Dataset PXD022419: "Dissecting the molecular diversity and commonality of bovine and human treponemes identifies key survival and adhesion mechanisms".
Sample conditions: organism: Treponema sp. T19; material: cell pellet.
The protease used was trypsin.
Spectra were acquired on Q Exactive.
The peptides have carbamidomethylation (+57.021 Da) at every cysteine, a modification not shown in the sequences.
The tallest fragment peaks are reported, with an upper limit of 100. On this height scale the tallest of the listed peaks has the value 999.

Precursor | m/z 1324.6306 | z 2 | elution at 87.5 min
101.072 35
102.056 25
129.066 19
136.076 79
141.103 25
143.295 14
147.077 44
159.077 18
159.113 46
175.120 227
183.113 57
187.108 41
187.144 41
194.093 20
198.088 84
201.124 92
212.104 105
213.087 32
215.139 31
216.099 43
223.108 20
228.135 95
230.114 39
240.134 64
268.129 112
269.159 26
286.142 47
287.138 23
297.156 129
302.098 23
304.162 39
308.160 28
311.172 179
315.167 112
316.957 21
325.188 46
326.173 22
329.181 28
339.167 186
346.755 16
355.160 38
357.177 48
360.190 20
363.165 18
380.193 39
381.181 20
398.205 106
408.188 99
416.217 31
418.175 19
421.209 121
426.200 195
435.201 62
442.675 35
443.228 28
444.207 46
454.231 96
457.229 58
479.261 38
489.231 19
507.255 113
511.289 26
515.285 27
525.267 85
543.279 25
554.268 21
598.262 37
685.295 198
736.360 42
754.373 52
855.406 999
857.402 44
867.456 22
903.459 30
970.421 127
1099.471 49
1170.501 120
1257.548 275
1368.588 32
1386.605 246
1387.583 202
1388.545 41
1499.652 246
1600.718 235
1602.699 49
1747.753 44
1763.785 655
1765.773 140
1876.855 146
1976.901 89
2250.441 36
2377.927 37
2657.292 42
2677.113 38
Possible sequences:
* EVGASVQTIYTIESAEDGLSYMER (confidence 99%)
PTMs: none
Monoisotopic mass: 2647.2323 Da
Share of listed intensity explained: 72%
Backbone bonds with an ion: 19 of 23
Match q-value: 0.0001
Source protein: ABC transporter substrate-binding protein (HMPREF9195_00398, A0AA87TH68)
Location: 289-312
Order taken from the database: E1-G3, Q7-T8, G18-L19
Interpreted peaks: 101.072 (immonium Q), 102.056 (a1), 129.066 (internal GA), 136.076 (immonium Y), 159.077 (internal AS), 159.113 (internal SV-CO), 175.120 (y1), 187.108 (internal SV), 187.144 (internal TI-CO), 198.088 (internal GAS-H2O), 201.124 (a2), 212.104 (internal QT-H2O), 215.139 (internal TI), 216.099 (internal GAS), 228.135 (internal VQ), 230.114 (internal QT), 268.129 (b3-H2O), 286.142 (b3), 287.138 (y2-NH3), 297.156 (internal SVQ-H2O), 302.098 (internal EDG), 304.162 (y2), 315.167 (internal SVQ), 329.181 (a4), 339.167 (b4-H2O), 357.177 (b4), 416.217 (a5), 418.175 (y3-NH3), 421.209 (internal GLSY), 426.200 (b5-H2O), 435.201 (y3), 444.207 (b5), 515.285 (a6), 525.267 (b6-H2O), 543.279 (b6), 598.262 (y4), 685.295 (y5), 754.373 (b8-H2O), 855.406 (y7), 867.456 (b9-H2O), 970.421 (y8), 1099.471 (y9), 1170.501 (y10), 1257.548 (y11), 1368.588 (y12-H2O), 1386.605 (y12), 1499.652 (y13), 1600.718 (y14), 1763.785 (y15), 1876.855 (y16)